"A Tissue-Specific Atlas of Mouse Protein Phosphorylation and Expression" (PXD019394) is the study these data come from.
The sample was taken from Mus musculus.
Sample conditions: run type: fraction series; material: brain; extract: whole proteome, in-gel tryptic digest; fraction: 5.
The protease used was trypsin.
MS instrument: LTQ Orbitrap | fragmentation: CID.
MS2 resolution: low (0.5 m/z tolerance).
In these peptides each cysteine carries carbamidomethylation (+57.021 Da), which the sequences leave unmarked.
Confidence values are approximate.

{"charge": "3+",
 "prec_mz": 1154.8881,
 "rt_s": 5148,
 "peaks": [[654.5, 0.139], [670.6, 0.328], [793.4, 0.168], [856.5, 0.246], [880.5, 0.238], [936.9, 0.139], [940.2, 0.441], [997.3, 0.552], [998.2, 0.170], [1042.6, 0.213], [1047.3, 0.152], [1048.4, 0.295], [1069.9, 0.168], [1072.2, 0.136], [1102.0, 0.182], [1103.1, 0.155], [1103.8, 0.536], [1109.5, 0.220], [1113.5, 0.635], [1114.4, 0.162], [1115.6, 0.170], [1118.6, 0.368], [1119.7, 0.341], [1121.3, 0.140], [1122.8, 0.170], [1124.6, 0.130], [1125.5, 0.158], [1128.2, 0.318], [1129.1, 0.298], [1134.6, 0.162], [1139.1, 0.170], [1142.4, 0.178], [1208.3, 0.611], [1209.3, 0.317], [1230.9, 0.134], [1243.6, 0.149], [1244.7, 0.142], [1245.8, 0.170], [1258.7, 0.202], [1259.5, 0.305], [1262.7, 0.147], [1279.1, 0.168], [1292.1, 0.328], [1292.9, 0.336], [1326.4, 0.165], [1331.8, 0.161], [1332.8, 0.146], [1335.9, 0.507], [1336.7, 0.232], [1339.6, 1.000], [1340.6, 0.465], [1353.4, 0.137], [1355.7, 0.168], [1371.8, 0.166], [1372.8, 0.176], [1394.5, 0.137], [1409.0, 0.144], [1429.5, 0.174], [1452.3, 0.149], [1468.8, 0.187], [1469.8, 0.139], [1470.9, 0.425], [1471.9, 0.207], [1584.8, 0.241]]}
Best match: DWYEQASPAPLLVNPEALEPSLSVN(deam)GSDGMFK
Estimated confidence: 80%
Peak labels: 856.5 y8, 1042.6 y10, 1339.6 y13, 670.6 y13++, 1468.8 y14, 940.2 y18++, 997.3 y19++, 1208.3 y23++, 1243.6 y24++, 1292.1 y25++, 1335.9 y26++, 793.4 b6, 880.5 b7, 1048.4 b9, 1258.7 b11, 1371.8 b12, 1470.9 b13, 1584.8 b14, 1245.8 b23-H2O++, 1340.6 y13 isotope, 1372.8 b12 isotope, 1469.8 y14 isotope, 1471.9 b13 isotope